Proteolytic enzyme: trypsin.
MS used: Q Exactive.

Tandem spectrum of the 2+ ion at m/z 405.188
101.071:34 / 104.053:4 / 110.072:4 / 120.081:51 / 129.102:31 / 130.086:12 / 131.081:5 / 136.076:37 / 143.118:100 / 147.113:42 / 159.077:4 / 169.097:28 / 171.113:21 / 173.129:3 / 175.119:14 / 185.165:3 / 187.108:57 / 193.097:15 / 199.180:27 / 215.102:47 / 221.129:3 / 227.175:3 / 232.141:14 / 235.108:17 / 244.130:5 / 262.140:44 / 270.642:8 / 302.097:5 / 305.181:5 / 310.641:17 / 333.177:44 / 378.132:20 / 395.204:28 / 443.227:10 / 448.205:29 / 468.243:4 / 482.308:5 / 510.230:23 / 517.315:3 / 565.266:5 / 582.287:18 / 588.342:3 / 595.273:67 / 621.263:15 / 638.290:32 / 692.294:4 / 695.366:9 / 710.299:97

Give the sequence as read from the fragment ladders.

The precursor sits at m/z 405.188 with charge 2+, so the neutral mass is 808.361 Da.

y series, C-terminal end first, starting from the mass of water plus a proton (19.018):
y1 147.113: +128.095 = K
y2 262.140: +115.027 = D
y3 333.177: +71.037 = A
y4 448.205: +115.028 = D
y5 595.273: +147.068 = F
y6 710.299: +115.026 = D
Between the last y ion and the whole peptide (MH+): 99.07 = V

The match is VDFDADK (calculated mass 808.360 Da).

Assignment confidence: secure, 99%
Marked peaks:
m/z 710.299: y6
m/z 595.273: y5
m/z 187.108: a2
m/z 120.081: Imm-F
m/z 215.102: b2
m/z 262.140: y2
m/z 333.177: y3
m/z 147.113: y1
m/z 129.102: y1-H2O
m/z 448.205: y4
m/z 378.132: int(DFD)
m/z 130.086: y1-NH3
m/z 244.130: y2-H2O
m/z 302.097: int(DAD)
m/z 692.294: y6-H2O